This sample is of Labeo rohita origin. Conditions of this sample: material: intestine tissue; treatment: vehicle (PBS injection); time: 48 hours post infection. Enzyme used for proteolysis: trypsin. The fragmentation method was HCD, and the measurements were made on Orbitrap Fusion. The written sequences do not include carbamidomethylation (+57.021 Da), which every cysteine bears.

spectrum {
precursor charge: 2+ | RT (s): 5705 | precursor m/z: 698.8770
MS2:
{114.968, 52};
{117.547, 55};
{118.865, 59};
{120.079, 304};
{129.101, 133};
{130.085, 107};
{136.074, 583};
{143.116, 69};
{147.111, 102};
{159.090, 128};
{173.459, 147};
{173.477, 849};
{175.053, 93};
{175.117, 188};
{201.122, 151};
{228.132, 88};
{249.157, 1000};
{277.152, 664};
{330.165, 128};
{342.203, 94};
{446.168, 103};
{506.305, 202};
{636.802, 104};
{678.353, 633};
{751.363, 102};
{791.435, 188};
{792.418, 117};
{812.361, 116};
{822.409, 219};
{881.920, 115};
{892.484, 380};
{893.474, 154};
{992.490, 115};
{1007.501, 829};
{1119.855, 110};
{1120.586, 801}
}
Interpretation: YLIDTLGDFIAR
Conf.: 99%
Mods: none; Calculated monoisotopic mass: 1395.7398 Da; Error: -0.3 ppm; Share of listed intensity explained: 64%; Cleavages seen: 7 of 11; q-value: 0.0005; Precursor neutral mass: 1395.739 Da; Order not shown by the fragments: Y1-L2, G7-D8, F9-A11
Assigned peaks: 120.079: immonium F; 136.074: immonium Y; 175.117: y1; 249.157: a2; 277.152: b2; 330.165: IDT internal; 506.305: y4; 678.353: y6; 791.435: y7; 892.484: y8; 1007.501: y9; 1120.586: y10